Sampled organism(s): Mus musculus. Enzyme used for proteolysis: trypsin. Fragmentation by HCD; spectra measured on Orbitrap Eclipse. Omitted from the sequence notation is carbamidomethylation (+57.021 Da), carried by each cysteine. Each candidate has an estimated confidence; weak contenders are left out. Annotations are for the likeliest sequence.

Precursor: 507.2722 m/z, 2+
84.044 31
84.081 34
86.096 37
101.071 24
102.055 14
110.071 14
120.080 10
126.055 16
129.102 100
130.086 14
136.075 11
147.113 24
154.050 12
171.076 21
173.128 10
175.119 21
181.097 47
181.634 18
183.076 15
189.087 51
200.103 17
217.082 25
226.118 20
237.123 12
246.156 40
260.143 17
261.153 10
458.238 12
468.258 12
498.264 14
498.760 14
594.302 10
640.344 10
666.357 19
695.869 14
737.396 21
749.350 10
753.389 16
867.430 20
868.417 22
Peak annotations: 147.113 y1, 261.153 y2, 468.258 b4, 666.357 b6, 753.389 b7, 867.430 b8, 129.102 y1-H2O, 130.086 y1-NH3, 226.118 b4-NH3²⁺, 84.044 a1, 498.264 prec-H2O²⁺, 498.760 prec-NH3²⁺, 84.081 immonium K-NH3, 86.096 immonium L/I, 101.071 immonium Q
Best match: [Gln->pyro-Glu]-QRLSPTSNK
Reliability: high, 98%
Competing matches: none in contention
Modified residues: cyclisation to pyroglutamate on the N-terminus
Backbone bonds with an ion: 4 of 8
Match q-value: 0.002
Species: Mus musculus
Precursor neutral mass: 1012.530 Da
Order not fixed by the main ion series: Q1-S4, P5-T6